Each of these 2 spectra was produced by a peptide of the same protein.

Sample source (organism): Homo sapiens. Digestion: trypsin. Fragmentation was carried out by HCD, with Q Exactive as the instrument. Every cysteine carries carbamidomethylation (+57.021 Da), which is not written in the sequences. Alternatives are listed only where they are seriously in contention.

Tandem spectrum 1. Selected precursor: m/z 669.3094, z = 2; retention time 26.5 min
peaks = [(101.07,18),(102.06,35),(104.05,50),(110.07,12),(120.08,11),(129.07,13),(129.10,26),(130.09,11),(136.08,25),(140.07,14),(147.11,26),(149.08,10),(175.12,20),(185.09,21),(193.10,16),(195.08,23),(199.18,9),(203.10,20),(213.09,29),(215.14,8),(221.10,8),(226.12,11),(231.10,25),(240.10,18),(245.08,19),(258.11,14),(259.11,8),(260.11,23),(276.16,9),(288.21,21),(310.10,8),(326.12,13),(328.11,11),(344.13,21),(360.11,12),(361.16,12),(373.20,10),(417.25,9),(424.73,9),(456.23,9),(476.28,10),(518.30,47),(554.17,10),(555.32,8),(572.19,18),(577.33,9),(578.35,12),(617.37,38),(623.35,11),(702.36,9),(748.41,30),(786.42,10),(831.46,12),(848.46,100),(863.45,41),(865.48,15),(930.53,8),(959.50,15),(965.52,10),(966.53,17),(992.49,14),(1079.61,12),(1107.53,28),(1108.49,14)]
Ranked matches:
1. ETDEDMVTEIR 99%
Assigned peaks: 102.06 a1, 104.05 immonium M, 175.12 y1, 203.10 a2, 213.09 b2-18, 231.10 b2, 288.21 y2, 328.11 b3-18, 360.11 int. DED, 417.25 y3, 518.30 y4, 572.19 b5-18, 617.37 y5, 748.41 y6, 863.45 y7, 992.49 y8, 1107.53 y9

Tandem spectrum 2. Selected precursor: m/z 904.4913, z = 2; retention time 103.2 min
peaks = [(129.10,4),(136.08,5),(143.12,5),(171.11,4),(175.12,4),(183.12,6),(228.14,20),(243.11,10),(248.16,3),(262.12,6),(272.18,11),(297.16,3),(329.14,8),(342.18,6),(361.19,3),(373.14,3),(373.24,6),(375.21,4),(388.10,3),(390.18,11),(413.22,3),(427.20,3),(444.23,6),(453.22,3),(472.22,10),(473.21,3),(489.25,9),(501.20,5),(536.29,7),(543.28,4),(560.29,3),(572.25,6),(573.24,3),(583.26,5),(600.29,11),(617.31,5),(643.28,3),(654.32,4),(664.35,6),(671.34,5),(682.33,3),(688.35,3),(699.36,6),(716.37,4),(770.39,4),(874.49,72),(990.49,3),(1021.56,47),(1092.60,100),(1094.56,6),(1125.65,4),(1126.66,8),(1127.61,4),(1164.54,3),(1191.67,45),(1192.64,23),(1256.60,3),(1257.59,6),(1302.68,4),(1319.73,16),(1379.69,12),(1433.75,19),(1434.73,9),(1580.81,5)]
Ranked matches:
1. GAVFNQVAFPLQYTPR 99%
Assigned peaks: 136.08 immonium Y, 143.12 int. AV-28, 171.11 int. AV, 175.12 y1, 228.14 b3, 243.11 int. NQ, 262.12 int. FN, 272.18 y2, 342.18 int. NQV, 361.19 int. VFN, 375.21 b4, 390.18 int. FNQ, 413.22 int. NQVA, 472.22 b5-17, 489.25 b5, 536.29 y4, 600.29 b6-17, 617.31 b6, 664.35 y5, 699.36 b7-17, 716.37 b7, 770.39 b8-17, 874.49 y7, 1021.56 y8, 1092.60 y9, 1127.61 b11-17, 1191.67 y10, 1302.68 y11-17, 1319.73 y11, 1433.75 y12, 1580.81 y13

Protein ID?
Splicing factor 3B subunit 3 (SF3B3, Q15393).

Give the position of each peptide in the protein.
ETDEDMVTEIR (316-326), GAVFNQVAFPLQYTPR (771-786).

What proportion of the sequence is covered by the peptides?
In residues: 27 of 1217, or 2%.